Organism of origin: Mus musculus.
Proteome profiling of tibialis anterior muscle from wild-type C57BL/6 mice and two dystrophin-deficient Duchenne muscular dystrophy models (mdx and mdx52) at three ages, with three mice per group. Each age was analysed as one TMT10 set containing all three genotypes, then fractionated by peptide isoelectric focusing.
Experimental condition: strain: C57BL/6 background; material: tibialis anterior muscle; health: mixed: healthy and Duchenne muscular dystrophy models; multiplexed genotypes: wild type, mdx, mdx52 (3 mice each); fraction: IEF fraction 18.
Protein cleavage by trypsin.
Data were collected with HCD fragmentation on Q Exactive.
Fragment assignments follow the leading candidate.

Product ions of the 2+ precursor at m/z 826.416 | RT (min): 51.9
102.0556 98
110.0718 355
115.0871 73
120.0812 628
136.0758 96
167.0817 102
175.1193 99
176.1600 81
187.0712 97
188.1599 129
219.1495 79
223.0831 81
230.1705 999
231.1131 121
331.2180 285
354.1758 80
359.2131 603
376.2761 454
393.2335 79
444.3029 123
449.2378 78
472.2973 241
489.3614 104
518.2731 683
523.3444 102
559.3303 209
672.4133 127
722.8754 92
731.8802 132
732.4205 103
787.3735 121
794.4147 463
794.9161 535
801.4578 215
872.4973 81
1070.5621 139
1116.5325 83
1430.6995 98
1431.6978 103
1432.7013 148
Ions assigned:
102.0556,imm(E)
120.0812,imm(F)
175.1193,y1
230.1705,cleaved tag
331.2180,a1
354.1758,y3-17
359.2131,b1
444.3029,a2
472.2973,b2
518.2731,y4
559.3303,b3
672.4133,b4
787.3735,y7-64
794.4147,precursor-64(2+)
794.9161,precursor-64(2+) iso1
801.4578,b5
872.4973,b6
1070.5621,b8-64
1116.5325,y10-64
Assignment: [TMT6plex]-EISLEAM[Oxidation]DFVD[Dehydrated]R
Estimated probability: 85%
Competing matches: none
Mods: a TMT 6/10/11-plex tag on the N-terminus, oxidation on M7 and dehydration on D11
Theoretical neutral mass: 1650.8126 Da
Bonds covered: 8 of 11
Protein: Titin (Ttn, A2ASS6)
Location: 33262-33273
Species: Mus musculus